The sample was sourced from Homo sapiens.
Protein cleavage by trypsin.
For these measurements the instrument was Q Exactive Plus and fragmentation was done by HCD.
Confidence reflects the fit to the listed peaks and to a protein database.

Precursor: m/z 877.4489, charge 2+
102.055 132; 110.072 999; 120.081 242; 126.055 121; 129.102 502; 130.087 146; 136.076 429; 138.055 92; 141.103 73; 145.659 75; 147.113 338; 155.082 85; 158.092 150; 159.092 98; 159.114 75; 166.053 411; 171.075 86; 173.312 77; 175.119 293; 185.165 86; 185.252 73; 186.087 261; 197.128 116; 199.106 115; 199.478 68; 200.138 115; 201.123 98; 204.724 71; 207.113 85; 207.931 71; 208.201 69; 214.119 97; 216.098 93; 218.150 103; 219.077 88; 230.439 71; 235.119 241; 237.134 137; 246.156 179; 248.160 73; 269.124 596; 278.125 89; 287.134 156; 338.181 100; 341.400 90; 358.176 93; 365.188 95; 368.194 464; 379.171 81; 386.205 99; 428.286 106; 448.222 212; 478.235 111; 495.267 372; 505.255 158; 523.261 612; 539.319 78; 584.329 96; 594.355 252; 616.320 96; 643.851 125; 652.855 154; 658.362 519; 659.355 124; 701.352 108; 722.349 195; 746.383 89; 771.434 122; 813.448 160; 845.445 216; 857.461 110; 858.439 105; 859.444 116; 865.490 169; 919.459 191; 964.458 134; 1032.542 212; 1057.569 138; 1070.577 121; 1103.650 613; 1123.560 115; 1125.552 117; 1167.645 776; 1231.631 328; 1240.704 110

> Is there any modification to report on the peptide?
Yes, as follows: oxidation on M13 and oxidation on M14.

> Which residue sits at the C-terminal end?
K (lysine).

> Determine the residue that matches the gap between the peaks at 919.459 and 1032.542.
Delta = 113.083; match: leucine or isoleucine (L/I) (residue mass 113.084).

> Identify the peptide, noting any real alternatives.
NATVHPGLELPLM[Oxidation]M[Oxidation]AK
Probability correct: 0.99

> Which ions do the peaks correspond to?
imm(E) = 102.06, imm(H) = 110.07, y1-H2O = 129.10, y1-NH3 = 130.09, y1 = 147.11, a2 = 158.09, b2 = 186.09, y2-H2O = 200.14, y2-NH3 = 201.12, y2 = 218.15, b3-H2O = 269.12, b3 = 287.13, TVH internal = 338.18, PLM[Oxidation] internal = 358.18, y3 = 365.19, b4-H2O = 368.19, b4 = 386.21, y4-CH4SO = 448.22, a5 = 495.27, b5-H2O = 505.26, b5 = 523.26, y11++ = 616.32, y6-CH4SO = 658.36, y6 = 722.35, b9 = 919.46, b10 = 1032.54, y11-CH4SO = 1167.65, y11 = 1231.63

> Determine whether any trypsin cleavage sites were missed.
Missed sites: 0.

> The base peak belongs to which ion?
The identity of the m/z 110.072 peak is imm(H): the immonium ion of histidine.

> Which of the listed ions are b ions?
b2, b3, b4, b5, b9 and b10.

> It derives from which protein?
Phosphoribosyl pyrophosphate synthase-associated protein 1 (PRPSAP1, Q14558), residues 221 to 236.